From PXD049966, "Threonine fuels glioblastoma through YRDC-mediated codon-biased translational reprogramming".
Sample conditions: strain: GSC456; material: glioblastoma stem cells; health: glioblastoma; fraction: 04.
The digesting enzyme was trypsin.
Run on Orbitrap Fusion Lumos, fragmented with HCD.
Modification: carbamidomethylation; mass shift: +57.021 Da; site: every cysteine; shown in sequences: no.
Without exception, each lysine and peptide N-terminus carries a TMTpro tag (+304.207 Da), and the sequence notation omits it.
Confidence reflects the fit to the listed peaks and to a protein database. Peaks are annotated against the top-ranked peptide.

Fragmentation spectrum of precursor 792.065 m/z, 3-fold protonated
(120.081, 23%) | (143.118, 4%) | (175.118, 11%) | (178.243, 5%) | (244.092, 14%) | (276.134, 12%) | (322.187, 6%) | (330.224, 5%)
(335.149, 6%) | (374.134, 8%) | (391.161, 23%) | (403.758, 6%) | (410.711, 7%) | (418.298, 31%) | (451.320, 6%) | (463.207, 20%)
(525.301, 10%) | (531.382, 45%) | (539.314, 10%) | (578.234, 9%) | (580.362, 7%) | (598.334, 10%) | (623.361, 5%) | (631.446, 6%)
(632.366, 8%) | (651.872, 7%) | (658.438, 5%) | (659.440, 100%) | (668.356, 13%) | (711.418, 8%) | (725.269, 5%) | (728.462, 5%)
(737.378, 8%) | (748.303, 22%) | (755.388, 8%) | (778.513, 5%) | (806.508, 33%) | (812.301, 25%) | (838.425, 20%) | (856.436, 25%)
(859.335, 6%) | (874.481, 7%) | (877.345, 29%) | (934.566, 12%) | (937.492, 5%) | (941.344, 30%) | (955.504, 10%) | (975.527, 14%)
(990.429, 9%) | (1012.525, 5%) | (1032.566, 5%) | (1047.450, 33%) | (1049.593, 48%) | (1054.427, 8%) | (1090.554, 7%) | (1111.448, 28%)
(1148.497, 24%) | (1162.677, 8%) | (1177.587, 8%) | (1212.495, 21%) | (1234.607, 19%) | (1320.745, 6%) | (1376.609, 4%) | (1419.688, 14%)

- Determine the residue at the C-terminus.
  The residue is arginine (R).

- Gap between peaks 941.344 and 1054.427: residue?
  Peak-to-peak difference 113.083; matches leucine or isoleucine (L/I), residue mass 113.084.

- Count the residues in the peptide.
  Residues: 17.

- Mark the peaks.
  y1 +R (175.118) | y2 +C (335.149) | y3 +Q (463.207) | y4 +D (578.234) | y5 +M[+15.9949] (725.269) | y6 +S (812.301) | y7 +E (941.344) | y8 +I (1054.427) | y9 +G (1111.448) | y10 +T (1212.495) | b1 +L (418.298) | b2 +L (531.382) | b3 +Q (659.440) | b4 +F (806.508) | b5 +Q (934.566) | b6 +D (1049.593) | b7 +L (1162.677) | b9 +TG (1320.745) | y6-CH4SO (748.303) | y7-CH4SO (877.345) | y8-CH4SO (990.429) | y9-CH4SO (1047.450) | y10-CH4SO (1148.497) | y12-CH4SO (1376.609) | b6-NH3 (1032.566) | a3 (631.446) | a4 (778.513) | int QD (244.092) | int QF (276.134) | int FQD (391.161) | immonium F (120.081)

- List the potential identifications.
  LLQFQDLTGIESM[+15.9949]DQCR
Est. probability: 0.99

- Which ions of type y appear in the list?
  y1, y2, y3, y4, y5, y6, y7, y8, y9 and y10.

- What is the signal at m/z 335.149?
  The ion y2 gives the peak at m/z 335.149; it corresponds to the last 2 residues (CR), charge 1+.

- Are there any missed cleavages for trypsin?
  None.

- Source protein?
  FAS-associated factor 2 (FAF2, Q96CS3), residues 17 to 33.